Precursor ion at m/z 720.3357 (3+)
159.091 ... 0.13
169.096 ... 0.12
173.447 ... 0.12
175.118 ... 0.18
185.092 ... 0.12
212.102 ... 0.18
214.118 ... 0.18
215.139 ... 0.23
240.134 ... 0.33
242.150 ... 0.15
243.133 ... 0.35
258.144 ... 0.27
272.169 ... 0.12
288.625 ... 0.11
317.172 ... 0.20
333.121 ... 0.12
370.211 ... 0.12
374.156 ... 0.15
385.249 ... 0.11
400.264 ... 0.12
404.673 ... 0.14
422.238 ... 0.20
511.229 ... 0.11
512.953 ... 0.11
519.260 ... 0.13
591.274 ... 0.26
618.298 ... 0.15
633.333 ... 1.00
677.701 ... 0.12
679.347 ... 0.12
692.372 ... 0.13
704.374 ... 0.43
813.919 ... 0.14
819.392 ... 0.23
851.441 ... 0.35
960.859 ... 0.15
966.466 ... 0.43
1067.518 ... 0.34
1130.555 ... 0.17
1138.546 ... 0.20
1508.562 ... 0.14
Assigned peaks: no ion series assigned
Possible sequences: unknown
Measured neutral mass: 2157.985 Da

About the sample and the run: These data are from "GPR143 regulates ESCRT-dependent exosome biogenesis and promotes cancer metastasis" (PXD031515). The sample material stems from Homo sapiens. Measurements were performed with Q Exactive as the instrument.